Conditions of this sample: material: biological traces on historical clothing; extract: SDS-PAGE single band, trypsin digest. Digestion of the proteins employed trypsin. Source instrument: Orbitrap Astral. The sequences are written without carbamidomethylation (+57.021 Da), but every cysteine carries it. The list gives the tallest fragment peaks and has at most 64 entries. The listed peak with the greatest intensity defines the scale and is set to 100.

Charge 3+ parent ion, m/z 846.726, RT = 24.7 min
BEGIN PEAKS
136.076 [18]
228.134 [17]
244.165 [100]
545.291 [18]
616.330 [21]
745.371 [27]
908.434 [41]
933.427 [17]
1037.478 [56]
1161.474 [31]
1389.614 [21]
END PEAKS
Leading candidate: SALNSADHSYDLNIEYEAVSDPK
Posterior probability: 0.90
Explained intensity: 90%; Measured neutral mass: 2537.156 Da; Residues the ladder does not order: S1-D11, L12-I14, V19-D21, P22-K23
Fragment ions:
BEGIN PEAKS
136.076 [18] Imm-Y
228.134 [17] int(LN)
244.165 [100] y2
545.291 [18] y5
616.330 [21] y6
745.371 [27] y7
908.434 [41] y8
933.427 [17] unassigned
1037.478 [56] y9
1161.474 [31] b11
1389.614 [21] unassigned
END PEAKS